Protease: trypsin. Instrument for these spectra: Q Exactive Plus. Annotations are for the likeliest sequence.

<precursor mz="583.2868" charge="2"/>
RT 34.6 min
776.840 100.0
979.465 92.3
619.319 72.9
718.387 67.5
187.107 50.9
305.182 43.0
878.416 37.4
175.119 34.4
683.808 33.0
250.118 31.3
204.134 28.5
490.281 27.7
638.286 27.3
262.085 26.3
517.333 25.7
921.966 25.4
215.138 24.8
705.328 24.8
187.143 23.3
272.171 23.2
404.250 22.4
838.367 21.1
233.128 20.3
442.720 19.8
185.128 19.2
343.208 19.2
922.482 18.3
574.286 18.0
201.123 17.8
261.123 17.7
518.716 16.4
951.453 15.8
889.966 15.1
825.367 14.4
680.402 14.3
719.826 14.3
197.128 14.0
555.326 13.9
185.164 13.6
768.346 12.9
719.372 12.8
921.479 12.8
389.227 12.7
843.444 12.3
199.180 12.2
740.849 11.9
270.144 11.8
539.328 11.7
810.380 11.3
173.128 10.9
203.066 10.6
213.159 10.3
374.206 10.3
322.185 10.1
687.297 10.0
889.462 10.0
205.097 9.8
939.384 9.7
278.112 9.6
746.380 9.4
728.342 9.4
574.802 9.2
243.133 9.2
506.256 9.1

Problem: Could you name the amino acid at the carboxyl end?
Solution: R = arginine.

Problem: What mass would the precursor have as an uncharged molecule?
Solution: Computed: 1164.559 Da. Method: (m/z − 1.00728) × 2.

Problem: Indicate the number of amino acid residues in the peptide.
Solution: 10 residues in total.

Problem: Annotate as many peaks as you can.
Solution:
mz,ion
175.119,y1 +R
272.171,y2 +P
343.208,y3 +A
490.281,y4 +F
619.319,y5 +E
718.387,y6 +V
878.416,y7 +C(cam)
979.465,y8 +T
187.107,b2 +SV
270.144,b3-H2O
574.286,precursor-H2O++

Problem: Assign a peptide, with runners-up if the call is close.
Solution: SVTC(cam)VEFAPR (almost certain, 99%)

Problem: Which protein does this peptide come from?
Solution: Uncharacterized protein (PTTT1_LOCUS51702, A0A8J9SI80), residues 119 to 128.